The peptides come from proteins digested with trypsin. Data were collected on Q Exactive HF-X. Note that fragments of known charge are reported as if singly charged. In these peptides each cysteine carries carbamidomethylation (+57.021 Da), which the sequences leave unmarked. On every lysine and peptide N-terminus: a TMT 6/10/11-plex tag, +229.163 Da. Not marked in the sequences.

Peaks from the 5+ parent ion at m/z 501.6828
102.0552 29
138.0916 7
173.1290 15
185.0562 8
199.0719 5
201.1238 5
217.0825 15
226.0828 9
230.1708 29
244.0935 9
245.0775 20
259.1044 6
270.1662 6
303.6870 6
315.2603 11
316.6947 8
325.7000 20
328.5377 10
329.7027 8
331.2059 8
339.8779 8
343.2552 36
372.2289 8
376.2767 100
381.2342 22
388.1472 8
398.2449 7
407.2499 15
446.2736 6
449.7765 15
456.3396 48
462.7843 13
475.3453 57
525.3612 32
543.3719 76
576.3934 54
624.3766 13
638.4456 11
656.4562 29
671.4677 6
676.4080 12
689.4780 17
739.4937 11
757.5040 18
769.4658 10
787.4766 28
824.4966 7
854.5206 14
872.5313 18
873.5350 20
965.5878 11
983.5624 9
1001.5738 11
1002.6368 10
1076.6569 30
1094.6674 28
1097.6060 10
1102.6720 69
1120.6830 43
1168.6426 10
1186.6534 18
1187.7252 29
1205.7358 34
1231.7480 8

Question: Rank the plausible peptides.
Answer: LISLTDENALSGNEELTVK, high

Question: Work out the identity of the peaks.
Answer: 102.0552 (imm. E), 173.1290 (internal-IS-CO), 199.0719 (internal-TD-H2O), 201.1238 (internal-IS), 217.0825 (internal-TD), 226.0828 (internal-EN-H2O), 230.1708 (tag ion), 244.0935 (internal-EN), 245.0775 (internal-DE), 259.1044 (internal-SGN), 315.2603 (a1), 343.2552 (b1), 376.2767 (y1), 388.1472 (internal-SGNE), 456.3396 (b2), 475.3453 (y2), 525.3612 (b3-H2O), 543.3719 (b3), 576.3934 (y3), 638.4456 (b4-H2O), 656.4562 (b4), 671.4677 (y4-H2O), 689.4780 (y4), 739.4937 (b5-H2O), 757.5040 (b5), 854.5206 (b6-H2O), 872.5313 (b6), 983.5624 (b7-H2O), 1001.5738 (b7), 1097.6060 (b8-H2O), 1168.6426 (b9-H2O), 1186.6534 (b9)

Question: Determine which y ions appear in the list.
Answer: y1, y2, y3 and y4.